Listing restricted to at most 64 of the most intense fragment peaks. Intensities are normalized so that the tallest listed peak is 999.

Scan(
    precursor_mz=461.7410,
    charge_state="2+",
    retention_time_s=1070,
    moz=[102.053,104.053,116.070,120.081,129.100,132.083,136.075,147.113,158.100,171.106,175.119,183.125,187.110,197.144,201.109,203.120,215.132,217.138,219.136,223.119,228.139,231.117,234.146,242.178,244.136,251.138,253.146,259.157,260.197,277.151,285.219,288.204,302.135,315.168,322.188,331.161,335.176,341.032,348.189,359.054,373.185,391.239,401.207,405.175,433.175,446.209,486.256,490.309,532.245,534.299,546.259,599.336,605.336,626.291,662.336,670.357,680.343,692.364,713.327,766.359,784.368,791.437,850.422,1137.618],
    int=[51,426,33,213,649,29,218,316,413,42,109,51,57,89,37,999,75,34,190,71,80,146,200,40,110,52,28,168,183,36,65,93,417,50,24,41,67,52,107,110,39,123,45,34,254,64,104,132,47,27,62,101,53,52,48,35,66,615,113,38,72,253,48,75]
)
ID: MVSDVMIK, 0.99
Elemental formula: C39H71N9O12S2; Theoretical neutral mass: 921.4664 Da; Precursor mass error: +1.2 ppm; Cleavage: one end was not made by the enzyme; Stretches of unproven order: none
Fragment annotation: [(104.053, "immonium M"), (147.113, "y1"), (187.110, "VS internal"), (203.120, "a2"), (231.117, "b2"), (260.197, "y2"), (302.135, "VSD internal"), (391.239, "y3"), (401.207, "VSDV internal"), (433.175, "b4"), (490.309, "y4"), (532.245, "b5"), (605.336, "y5"), (692.364, "y6"), (791.437, "y7")]

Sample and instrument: Digestion was done with trypsin.